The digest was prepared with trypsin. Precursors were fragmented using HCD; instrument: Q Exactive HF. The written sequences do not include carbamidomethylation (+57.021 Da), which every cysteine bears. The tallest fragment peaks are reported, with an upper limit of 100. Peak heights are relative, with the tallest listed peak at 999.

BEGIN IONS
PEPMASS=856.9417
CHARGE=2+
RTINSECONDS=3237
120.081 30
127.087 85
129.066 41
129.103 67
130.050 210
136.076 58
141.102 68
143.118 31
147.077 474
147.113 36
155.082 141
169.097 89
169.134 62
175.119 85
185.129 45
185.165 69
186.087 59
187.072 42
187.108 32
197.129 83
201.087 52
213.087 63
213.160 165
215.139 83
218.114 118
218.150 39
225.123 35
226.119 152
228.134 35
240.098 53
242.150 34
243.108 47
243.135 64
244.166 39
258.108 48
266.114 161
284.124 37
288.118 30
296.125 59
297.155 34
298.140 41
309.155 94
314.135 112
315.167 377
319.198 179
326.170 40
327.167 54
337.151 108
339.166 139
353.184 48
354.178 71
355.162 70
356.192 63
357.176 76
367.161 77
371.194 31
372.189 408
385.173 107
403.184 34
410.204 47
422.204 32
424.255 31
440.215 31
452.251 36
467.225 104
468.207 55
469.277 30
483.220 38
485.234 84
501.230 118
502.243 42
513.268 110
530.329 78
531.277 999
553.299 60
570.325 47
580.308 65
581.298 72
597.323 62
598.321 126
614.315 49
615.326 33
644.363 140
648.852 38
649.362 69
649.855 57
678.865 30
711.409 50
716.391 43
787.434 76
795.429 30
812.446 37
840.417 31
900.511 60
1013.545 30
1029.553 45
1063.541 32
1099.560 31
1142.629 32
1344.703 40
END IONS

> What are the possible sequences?
EINAGLLTSEAIEGPAQ
ID confidence: firm

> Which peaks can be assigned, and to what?
147.077 y1
218.114 y2
315.167 y3
372.189 y4
501.230 y5
614.315 y6
243.135 b2
357.176 b3
485.234 b5
598.321 b6
711.409 b7
812.446 b8
1099.560 b11
129.066 y1-H2O
130.050 y1-NH3
201.087 y2-NH3
297.155 y3-H2O
298.140 y3-NH3
354.178 y4-H2O
355.162 y4-NH3
483.220 y5-H2O
225.123 b2-H2O
339.166 b3-H2O
410.204 b4-H2O
467.225 b5-H2O
468.207 b5-NH3
580.308 b6-H2O
581.298 b6-NH3
795.429 b8-NH3
215.139 a2
570.325 a6
226.119 int(GPA)
242.150 int(AGL)
243.108 int(NAG)
266.114 int(EGP-H2O)
284.124 int(EGP)
288.118 int(SEA)
356.192 int(INAG)
371.194 int(AIEG)

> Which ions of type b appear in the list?
b2, b3, b5, b6, b7, b8 and b11.

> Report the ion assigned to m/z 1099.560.
m/z: 1099.560 | Ion: b11 | Description: the first 11 residues (EINAGLLTSEA), charge 1+

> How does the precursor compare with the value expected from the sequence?
Error +3.5 ppm vs. calculated m/z 856.9387.